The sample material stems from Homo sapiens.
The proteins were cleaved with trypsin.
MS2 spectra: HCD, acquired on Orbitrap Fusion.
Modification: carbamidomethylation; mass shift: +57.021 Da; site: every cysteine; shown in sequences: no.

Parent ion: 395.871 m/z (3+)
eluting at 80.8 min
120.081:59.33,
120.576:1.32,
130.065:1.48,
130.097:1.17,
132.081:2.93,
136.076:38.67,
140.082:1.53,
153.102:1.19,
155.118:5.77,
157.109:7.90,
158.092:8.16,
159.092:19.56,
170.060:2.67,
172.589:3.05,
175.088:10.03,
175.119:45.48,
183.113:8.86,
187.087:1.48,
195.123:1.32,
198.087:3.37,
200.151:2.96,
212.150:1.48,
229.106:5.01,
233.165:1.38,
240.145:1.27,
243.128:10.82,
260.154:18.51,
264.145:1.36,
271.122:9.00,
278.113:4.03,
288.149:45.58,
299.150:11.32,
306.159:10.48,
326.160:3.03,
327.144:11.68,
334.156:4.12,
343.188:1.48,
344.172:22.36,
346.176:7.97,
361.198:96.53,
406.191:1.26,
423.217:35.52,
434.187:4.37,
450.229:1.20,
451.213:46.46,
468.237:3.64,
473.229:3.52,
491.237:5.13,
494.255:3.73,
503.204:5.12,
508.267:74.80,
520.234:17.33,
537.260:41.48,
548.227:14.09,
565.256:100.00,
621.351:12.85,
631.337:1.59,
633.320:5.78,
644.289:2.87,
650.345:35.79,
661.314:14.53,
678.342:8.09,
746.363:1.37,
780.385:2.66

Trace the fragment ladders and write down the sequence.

The uncharged mass of the precursor at m/z 395.871 (3+) is 1184.591 Da.

In the y series, reading runs from the C-terminus and begins at water plus a proton (19.018):
y1 175.119: +156.101 = R
y2 361.198: +186.079 = W
y3 508.267: +147.069 = F
y4 621.351: +113.084 = L/I
MH+ minus the last y ion: 564.25 = unidentified residues

The b ions, taken from the N-terminus, build up from a proton (1.007):
b2 288.149: +287.142 = a gap that could be M + R, or T + W
b3 451.213: +163.064 = Y
b4 565.256: +114.043 = N
b5 678.342: +113.086 = L/I
Difference between MH+ less water and the last b ion: 489.25 = unidentified residues

These steps get as far as <287.142>YNLFWR, leaving the gaps open. I and L are not distinguished.

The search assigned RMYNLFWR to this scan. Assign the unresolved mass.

The gap of 287.142 is RM, calculated 287.142.
The whole peptide comes to 1184.591 Da, against 1184.591 measured.

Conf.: 99%
Fragment ions: b4+ = 565.256; y2+ = 361.198; y3+ = 508.267; F immonium = 120.081; b3+ = 451.213; b2+ = 288.149; y1+ = 175.119; a4+ = 537.260; Y immonium = 136.076; a5+ = 650.345; a3+ = 423.217; y2-NH3+ = 344.172; W immonium = 159.092; a2+ = 260.154; b5-NH3+ = 661.314; b4-NH3+ = 548.227; y4+ = 621.351; internal-FW-CO = 306.159; b2-NH3+ = 271.122; y1-NH3+ = 158.092; b5+ = 678.342; y1-H2O+ = 157.109; y3-NH3+ = 491.237; b3-NH3+ = 434.187; internal-FW = 334.156; internal-YN = 278.113; y2-NH3++ = 172.589; y2-H2O+ = 343.188